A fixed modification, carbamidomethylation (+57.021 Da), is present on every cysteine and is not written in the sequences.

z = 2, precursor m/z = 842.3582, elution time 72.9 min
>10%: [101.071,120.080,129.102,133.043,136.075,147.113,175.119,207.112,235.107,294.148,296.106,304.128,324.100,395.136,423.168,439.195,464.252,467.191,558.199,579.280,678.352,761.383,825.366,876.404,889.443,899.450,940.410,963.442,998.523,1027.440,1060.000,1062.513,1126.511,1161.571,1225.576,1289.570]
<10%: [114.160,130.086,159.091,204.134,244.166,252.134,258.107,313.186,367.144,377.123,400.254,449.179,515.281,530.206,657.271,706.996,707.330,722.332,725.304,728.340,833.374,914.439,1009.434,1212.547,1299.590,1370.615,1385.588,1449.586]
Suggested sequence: SFCYVSDM(+15.99)VDGLM(+15.99)K
Confidence: almost certain, 99%
Modified residues: oxidation on M8 and oxidation on M13
Monoisotopic mass: 1682.6990 Da
Matched intensity: 74%
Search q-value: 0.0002
Protein match: UDP-glucuronate decarboxylase (AXG93_812s1140, A0A176VXS0)
Position in protein: 243-256
Taxon: Marchantia polymorpha
Observed mass: 1682.702 Da
Residues the ladder does not order: S1-F2, D7-M8, G11-L12
Peak labels: 120.080 (immonium F), 129.102 (y1-H2O), 130.086 (y1-NH3), 133.043 (immonium C(cam)), 136.075 (immonium Y), 147.113 (y1), 207.112 (a2), 235.107 (b2), 294.148 (y2), 296.106 (internal-CY-CO), 324.100 (internal-CY), 367.144 (a3), 377.123 (b3-H2O), 395.136 (b3), 400.254 (y4-CH4SO), 423.168 (internal-CYV), 464.252 (y4), 515.281 (y5-CH4SO), 530.206 (a4), 558.199 (b4), 579.280 (y5), 657.271 (b5), 678.352 (y6), 725.304 (y12^2), 761.383 (y7-CH4SO), 940.410 (y8), 963.442 (y9-CH4SO), 1009.434 (y9-H2O), 1027.440 (y9), 1062.513 (y10-CH4SO), 1126.511 (y10), 1225.576 (y11-CH4SO), 1289.570 (y11)

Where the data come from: Origin (species): Marchantia polymorpha. Sample conditions: run type: fraction series; material: thallus with rhizoids; pooled conditions: Tak-1, Tak-2, Mpfer-1, Mpmri-1; extract: strong cation exchange fractionation; fraction: SCX fraction 5. Enzyme used for proteolysis: trypsin. Instrument: Q Exactive Plus; fragmentation: HCD.